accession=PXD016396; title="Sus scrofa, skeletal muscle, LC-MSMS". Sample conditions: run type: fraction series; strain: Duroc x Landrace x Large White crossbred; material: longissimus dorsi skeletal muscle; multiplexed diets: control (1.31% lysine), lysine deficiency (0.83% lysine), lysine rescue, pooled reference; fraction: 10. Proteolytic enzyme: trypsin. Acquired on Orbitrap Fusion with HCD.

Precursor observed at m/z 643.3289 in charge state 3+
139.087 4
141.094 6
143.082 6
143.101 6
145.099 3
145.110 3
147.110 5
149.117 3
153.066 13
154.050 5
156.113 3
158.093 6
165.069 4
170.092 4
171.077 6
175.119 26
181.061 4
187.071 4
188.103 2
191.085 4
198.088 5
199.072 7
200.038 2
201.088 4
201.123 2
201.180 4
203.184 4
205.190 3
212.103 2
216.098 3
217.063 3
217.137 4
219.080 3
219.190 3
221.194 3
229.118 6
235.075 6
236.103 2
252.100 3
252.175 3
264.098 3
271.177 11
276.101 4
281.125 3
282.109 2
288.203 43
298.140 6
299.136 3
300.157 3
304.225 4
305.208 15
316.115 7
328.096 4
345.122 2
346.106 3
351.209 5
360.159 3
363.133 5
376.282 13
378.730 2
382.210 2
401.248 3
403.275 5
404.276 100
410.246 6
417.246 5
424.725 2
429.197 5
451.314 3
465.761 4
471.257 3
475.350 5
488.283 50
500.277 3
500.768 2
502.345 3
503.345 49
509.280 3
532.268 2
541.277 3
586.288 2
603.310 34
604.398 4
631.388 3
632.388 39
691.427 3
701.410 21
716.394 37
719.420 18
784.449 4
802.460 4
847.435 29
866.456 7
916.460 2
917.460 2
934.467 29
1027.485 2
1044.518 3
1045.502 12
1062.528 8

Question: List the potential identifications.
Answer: (+304.21)-VVESM(+15.99)QSMLDAEIR (firm)

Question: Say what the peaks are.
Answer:
m/z 175.119: y1 +R
m/z 288.203: y2 +I
m/z 417.246: y3 +E
m/z 488.283: y4 +A
m/z 603.310: y5 +D
m/z 716.394: y6 +L
m/z 847.435: y7 +M
m/z 934.467: y8 +S
m/z 1062.528: y9 +Q
m/z 503.345: b2 +(+304.21)-VV
m/z 632.388: b3 +E
m/z 719.420: b4 +S
m/z 866.456: b5 +M(+15.99)
m/z 158.093: y1-NH3
m/z 271.177: y2-NH3
m/z 471.257: y4-NH3
m/z 586.288: y5-NH3
m/z 916.460: y8-H2O
m/z 1044.518: y9-H2O
m/z 1045.502: y9-NH3
m/z 701.410: b4-H2O
m/z 802.460: b5-CH4SO
m/z 475.350: a2
m/z 604.398: a3
m/z 691.427: a4
m/z 187.071: DA internal
m/z 188.103: QS-CO internal
m/z 191.085: SM-CO internal
m/z 198.088: QS-H2O internal
m/z 201.088: AE internal
m/z 201.123: VE-CO internal
m/z 216.098: QS internal
m/z 217.063: SM(+15.99)-H2O internal
m/z 219.080: SM internal
m/z 229.118: VE internal
m/z 235.075: SM(+15.99) internal
m/z 276.101: M(+15.99)Q internal
m/z 300.157: LDA internal
m/z 316.115: DAE internal
m/z 345.122: SM(+15.99)Q-H2O internal
m/z 360.159: MLD internal
m/z 363.133: SM(+15.99)Q internal
m/z 429.197: LDAE internal
m/z 917.460: y8-H2O iso1

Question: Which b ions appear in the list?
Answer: b2, b3, b4 and b5.

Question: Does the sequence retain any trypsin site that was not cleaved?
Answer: No, none.

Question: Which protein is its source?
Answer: Myosin-2 (MYH2, Q9TV63), residues 1597 to 1610; it is shared, with other genes numbering 10.